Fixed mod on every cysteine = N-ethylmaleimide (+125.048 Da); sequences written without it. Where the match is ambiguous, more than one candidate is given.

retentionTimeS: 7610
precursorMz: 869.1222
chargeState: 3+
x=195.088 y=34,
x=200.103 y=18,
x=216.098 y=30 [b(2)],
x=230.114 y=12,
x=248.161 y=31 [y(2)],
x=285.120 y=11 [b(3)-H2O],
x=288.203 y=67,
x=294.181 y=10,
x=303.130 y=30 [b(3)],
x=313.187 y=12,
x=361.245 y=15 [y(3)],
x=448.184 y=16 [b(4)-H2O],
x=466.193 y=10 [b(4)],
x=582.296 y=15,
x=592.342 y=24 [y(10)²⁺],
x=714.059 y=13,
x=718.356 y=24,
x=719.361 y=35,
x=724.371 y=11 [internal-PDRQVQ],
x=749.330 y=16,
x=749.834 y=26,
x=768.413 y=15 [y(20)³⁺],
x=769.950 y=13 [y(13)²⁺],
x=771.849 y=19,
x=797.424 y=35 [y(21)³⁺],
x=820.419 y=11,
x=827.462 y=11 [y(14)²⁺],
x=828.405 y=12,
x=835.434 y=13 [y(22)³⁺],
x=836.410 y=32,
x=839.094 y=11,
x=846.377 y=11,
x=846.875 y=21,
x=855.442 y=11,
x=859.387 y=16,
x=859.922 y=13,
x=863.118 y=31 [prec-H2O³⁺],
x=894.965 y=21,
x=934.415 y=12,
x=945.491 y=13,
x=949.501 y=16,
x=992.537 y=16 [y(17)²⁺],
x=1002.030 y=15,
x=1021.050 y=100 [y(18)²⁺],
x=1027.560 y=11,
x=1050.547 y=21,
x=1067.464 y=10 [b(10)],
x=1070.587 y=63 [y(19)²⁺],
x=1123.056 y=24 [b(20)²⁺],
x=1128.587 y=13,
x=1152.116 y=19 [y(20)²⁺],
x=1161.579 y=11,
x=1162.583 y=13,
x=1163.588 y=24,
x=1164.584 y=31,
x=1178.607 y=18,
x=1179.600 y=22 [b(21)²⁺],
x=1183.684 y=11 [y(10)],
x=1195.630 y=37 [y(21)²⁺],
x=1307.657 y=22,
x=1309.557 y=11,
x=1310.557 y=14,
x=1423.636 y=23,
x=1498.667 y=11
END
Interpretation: TNSYVGSKDDILEPDRQVQVLTK
Posterior probability: 90%
Modified residues: none
Theoretical neutral mass: 2604.3395 Da
Protein's organism: Drosophila melanogaster
Neutral mass: 2604.345 Da

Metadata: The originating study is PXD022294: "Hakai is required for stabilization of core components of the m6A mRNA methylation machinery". The sample analysed here came from Drosophila melanogaster. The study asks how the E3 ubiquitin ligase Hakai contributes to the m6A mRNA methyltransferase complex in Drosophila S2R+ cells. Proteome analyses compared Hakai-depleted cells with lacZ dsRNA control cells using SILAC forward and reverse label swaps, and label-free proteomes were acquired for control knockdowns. Experimental condition: strain: S2R+; material: cells; genotype: control knockdown (lacZ dsRNA). Cleaved with trypsin. MS2 spectra: HCD, acquired on Q Exactive Plus.